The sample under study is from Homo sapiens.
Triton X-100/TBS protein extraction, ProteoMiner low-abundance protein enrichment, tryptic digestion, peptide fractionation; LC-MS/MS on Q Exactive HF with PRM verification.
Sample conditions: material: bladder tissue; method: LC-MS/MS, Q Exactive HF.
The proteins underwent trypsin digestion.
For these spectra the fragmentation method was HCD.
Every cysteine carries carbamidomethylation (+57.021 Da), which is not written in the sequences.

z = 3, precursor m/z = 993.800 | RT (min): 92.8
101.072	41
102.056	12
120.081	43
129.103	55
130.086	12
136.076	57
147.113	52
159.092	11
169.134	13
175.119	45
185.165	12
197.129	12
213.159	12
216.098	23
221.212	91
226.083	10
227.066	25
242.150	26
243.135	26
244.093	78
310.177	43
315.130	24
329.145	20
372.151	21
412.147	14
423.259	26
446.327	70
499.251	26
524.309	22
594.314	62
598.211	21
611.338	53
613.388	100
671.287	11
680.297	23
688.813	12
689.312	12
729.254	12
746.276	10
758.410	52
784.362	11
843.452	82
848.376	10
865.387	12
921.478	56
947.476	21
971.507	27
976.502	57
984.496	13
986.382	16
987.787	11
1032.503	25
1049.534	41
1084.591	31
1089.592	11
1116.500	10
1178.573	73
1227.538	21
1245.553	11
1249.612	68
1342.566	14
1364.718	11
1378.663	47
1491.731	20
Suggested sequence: QDADGQMKELQDQLEAEQYFSTLYK selected as M+1
Confidence in the match: good, 90%
Other candidates: none found
Molecular formula: C129H196N32O47S
Theoretical neutral mass: 2977.3651 Da
Share of listed intensity explained: 65%
Bonds covered: 17 of 24
Neutral mass: 2978.378 Da (M+1 peak)
Explained peaks: 101.072: a1, 102.056: immonium E, 120.081: immonium F, 129.103: y1-18, 130.086: y1-17, 136.076: immonium Y, 147.113: y1, 216.098: a2, 226.083: b2-18, 227.066: b2-17, 242.150: internal LQ, 243.135: internal EL, 244.093: b2, 310.177: y2, 315.130: b3, 329.145: internal AEQ, 372.151: internal QDQ, 412.147: b4-18, 423.259: y3, 524.309: y4, 594.314: y5-17, 598.211: b6-17, 611.338: y5, 671.287: b12-18(2+), 680.297: b12(2+), 729.254: b7-17, 746.276: b7, 758.410: y6, 865.387: b15(2+), 921.478: y7, 986.382: b9-17, 987.787: prec-17(3+), 1032.503: y8-17, 1049.534: y8, 1116.500: b10, 1178.573: y9, 1227.538: b11-17, 1249.612: y10, 1342.566: b12-17, 1378.663: y11, 1491.731: y12